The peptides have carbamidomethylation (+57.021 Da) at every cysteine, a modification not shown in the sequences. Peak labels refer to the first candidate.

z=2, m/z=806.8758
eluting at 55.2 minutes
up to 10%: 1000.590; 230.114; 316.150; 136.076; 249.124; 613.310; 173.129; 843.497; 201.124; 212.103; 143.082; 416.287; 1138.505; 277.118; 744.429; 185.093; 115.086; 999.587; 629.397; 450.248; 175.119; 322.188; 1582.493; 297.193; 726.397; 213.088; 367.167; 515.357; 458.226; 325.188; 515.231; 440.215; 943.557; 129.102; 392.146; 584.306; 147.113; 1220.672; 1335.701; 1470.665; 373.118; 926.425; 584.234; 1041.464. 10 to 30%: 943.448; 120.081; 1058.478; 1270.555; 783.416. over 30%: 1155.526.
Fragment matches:
175.12  y1
322.19  y2
450.25  y3
613.31  y4
726.40  y5
783.42  y6
943.45  y7
1058.48  y8
1155.53  y9
1270.56  y10
1470.67  y12
143.08  b2
230.11  b3
458.23  b5
926.43  y7-NH3
1138.51  y9-NH3
212.10  b3-H2O
325.19  b4-H2O
440.22  b5-H2O
115.09  a2
173.13  int SL-CO
185.09  int DP-CO
201.12  int SL
213.09  int DP
316.15  int SLD
373.12  int PDC
120.08  F immonium
136.08  Y immonium
Leading candidate: AASLDPDCGLYQFR - 0.99
Molecular formula: C70H105N19O23S
Precursor error: +1.2 ppm
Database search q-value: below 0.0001
Order not fixed by the main ion series: none

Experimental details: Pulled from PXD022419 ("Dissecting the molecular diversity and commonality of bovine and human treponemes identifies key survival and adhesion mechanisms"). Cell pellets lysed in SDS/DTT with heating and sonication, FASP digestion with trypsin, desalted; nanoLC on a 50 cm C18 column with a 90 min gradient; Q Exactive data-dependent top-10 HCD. Experimental condition: organism: Treponema phagedenis; material: cell pellet. Enzymatic digestion was performed using trypsin. Instrument of acquisition: Q Exactive.